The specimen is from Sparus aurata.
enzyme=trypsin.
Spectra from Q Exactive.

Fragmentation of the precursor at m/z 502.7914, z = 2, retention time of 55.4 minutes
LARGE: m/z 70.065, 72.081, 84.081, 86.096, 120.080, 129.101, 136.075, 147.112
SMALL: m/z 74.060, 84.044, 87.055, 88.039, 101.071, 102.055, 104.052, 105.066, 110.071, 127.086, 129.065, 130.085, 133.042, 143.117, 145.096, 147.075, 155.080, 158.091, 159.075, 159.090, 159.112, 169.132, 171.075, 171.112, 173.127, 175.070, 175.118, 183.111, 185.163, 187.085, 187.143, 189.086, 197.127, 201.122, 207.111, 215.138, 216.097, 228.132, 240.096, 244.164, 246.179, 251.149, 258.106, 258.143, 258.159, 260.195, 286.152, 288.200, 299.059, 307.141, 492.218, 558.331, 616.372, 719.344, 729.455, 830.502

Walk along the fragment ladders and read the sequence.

The 2+ precursor ion, m/z 502.7914, has neutral mass 1003.568 Da.

From a start of water plus a proton (19.018), the y ions read from the C-terminal end:
y1 175.118: +156.100 = R
y2 288.200: +113.082 = L/I
y? 616.372: +328.172 = a gap that this step does not resolve
y? 729.455: +113.083 = L/I
y? 830.502: +101.047 = T
What is left from the last y ion to MH+: 174.07 = possibly S + S

So far the sequence reads [174.07 Da]TL[328.172 Da]LR, with masses in place of the unread parts. Read L as L or I.

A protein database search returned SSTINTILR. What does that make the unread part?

174.07 Da is SS, whose residues add up to 174.064.
328.172 Da is NTI, whose residues add up to 328.175.
Whole peptide: calculated 1003.566 Da, measured 1003.568.

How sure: 99%
Peak annotations: 175.118 = y1, 288.200 = y2, 616.372 = y5, 729.455 = y6, 830.502 = y7, 175.070 = b2, 158.091 = y1-NH3, 258.106 = b3-H2O, 147.075 = a2, 74.060 = T immonium, 86.096 = L/I immonium, 87.055 = N immonium